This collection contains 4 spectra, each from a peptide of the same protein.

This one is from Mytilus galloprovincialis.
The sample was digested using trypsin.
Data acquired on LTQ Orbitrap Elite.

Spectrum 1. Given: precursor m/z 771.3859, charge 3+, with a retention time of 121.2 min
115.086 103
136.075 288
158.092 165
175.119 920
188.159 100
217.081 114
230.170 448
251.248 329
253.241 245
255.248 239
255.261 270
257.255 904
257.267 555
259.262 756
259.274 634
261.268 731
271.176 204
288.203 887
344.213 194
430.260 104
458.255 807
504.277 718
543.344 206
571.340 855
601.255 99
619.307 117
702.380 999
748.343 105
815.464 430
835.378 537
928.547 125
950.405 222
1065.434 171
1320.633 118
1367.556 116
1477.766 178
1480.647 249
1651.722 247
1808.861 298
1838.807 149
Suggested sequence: [TMT6plex]-NNLMILYRDDSEDSEIR
Confidence: confident
Assignments: y(1) 175.119, y(2) 288.203, y(4) 504.277, y(5) 619.307, y(6) 748.343, y(7) 835.378, y(8) 950.405, y(9) 1065.434, b(1) 344.213, b(2) 458.255, b(3) 571.340, b(4) 702.380, b(5) 815.464, b(6) 928.547, b(10) 1477.766, b(13) 1808.861, y(1)-17 158.092, y(2)-17 271.176, y(12)-17 1480.647, a(2) 430.260, a(3) 543.344, internal-SE 217.081, imm Y 136.075, cleaved tag 230.170

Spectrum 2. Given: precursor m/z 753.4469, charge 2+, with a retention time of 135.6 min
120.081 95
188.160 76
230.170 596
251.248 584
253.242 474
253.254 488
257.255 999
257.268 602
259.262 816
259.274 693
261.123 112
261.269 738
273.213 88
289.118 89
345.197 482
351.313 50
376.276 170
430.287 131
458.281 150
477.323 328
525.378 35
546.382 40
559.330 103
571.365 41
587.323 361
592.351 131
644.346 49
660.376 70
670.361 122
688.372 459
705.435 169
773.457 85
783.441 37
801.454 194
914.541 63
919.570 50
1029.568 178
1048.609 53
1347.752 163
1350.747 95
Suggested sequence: [TMT6plex]-DLETIIDTK[TMT6plex]
Confidence: confident
Assignments: y(1) 376.276, y(2) 477.323, y(3) 592.351, y(4) 705.435, y(6) 919.570, y(7) 1048.609, b(1) 345.197, b(2) 458.281, b(3) 587.323, b(4) 688.372, b(5) 801.454, b(6) 914.541, b(7) 1029.568, b(4)-18 670.361, b(5)-18 783.441, a(2) 430.287, a(3) 559.330, a(4) 660.376, a(5) 773.457, cleaved tag 230.170

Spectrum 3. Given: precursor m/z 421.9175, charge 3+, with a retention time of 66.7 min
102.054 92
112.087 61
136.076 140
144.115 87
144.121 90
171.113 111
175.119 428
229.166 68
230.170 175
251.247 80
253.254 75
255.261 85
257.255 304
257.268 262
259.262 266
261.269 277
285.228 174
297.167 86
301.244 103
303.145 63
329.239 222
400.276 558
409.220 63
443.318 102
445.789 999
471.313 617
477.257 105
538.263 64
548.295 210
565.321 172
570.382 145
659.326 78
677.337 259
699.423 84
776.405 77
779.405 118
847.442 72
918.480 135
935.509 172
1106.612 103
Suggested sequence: [TMT6plex]-VAAVEAYRR
Confidence: confident
Assignments: y(1) 175.119, y(4) 565.321, y(8) 935.509, b(1) 329.239, b(2) 400.276, b(3) 471.313, b(4) 570.382, b(5) 699.423, y(3)-17 477.257, y(4)-17 548.295, y(5)-17 677.337, y(6)-17 776.405, y(7)-17 847.442, y(8)-17 918.480, a(1) 301.244, a(3) 443.318, internal-AV 171.113, imm E 102.054, imm R-17 112.087, imm Y 136.076, cleaved tag 230.170

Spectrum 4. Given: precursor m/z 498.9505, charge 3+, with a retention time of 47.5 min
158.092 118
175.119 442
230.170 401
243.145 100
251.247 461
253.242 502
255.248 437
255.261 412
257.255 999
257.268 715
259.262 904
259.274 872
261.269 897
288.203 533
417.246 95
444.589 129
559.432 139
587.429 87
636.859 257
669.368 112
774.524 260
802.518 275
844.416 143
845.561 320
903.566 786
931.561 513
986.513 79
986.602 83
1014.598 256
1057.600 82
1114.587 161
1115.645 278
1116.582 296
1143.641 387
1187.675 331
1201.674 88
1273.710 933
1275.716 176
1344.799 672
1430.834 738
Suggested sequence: [TMT6plex]-K[TMT6plex]TNEM[Oxidation]EIR
Confidence: confident
Assignments: y(1) 175.119, y(2) 288.203, y(3) 417.246, b(1) 587.429, b(3) 802.518, b(4) 931.561, y(1)-17 158.092, y(7)-64 844.416, b(5)-64 1014.598, b(6)-64 1143.641, a(1) 559.432, a(3) 774.524, a(4) 903.566, cleaved tag 230.170

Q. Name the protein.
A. Vitellogenin domain-containing protein (MGAL_10B068583, A0A8B6DJL7).